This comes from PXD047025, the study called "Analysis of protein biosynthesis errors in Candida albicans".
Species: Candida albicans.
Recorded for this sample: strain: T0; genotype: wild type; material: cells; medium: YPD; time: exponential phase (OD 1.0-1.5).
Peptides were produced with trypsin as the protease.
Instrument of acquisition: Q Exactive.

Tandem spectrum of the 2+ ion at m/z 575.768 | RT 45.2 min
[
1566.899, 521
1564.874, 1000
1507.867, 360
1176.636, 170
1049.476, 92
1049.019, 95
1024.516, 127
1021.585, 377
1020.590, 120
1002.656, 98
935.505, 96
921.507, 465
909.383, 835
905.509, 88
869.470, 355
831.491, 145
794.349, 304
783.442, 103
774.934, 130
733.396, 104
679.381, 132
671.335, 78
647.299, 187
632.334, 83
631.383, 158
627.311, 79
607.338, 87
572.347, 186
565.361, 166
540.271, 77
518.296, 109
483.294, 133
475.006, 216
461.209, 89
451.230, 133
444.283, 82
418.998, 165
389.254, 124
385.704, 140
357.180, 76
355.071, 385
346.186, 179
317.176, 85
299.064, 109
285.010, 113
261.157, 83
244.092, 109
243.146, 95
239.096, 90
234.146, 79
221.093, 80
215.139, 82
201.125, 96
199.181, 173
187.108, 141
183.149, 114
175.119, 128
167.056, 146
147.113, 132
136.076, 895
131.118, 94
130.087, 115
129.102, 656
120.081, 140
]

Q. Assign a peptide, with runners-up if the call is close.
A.
1. IQDFWDNGR, 0.99

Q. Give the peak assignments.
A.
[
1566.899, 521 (none)
1564.874, 1000 (none)
1507.867, 360 (none)
1176.636, 170 (none)
1049.476, 92 (none)
1049.019, 95 (none)
1024.516, 127 (none)
1021.585, 377 (none)
1020.590, 120 (none)
1002.656, 98 (none)
935.505, 96 (none)
921.507, 465 (none)
909.383, 835 (y7)
905.509, 88 (none)
869.470, 355 (none)
831.491, 145 (none)
794.349, 304 (y6)
783.442, 103 (none)
774.934, 130 (none)
733.396, 104 (none)
679.381, 132 (none)
671.335, 78 (none)
647.299, 187 (y5)
632.334, 83 (none)
631.383, 158 (none)
627.311, 79 (none)
607.338, 87 (none)
572.347, 186 (none)
565.361, 166 (none)
540.271, 77 (none)
518.296, 109 (none)
483.294, 133 (none)
475.006, 216 (none)
461.209, 89 (y4)
451.230, 133 (none)
444.283, 82 (none)
418.998, 165 (none)
389.254, 124 (none)
385.704, 140 (none)
357.180, 76 (b3)
355.071, 385 (none)
346.186, 179 (y3)
317.176, 85 (none)
299.064, 109 (none)
285.010, 113 (none)
261.157, 83 (none)
244.092, 109 (none)
243.146, 95 (none)
239.096, 90 (none)
234.146, 79 (none)
221.093, 80 (none)
215.139, 82 (none)
201.125, 96 (none)
199.181, 173 (none)
187.108, 141 (none)
183.149, 114 (none)
175.119, 128 (y1)
167.056, 146 (none)
147.113, 132 (none)
136.076, 895 (none)
131.118, 94 (none)
130.087, 115 (none)
129.102, 656 (none)
120.081, 140 (Imm-F)
]

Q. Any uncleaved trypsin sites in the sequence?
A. The peptide contains none.

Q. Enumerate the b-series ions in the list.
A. b3.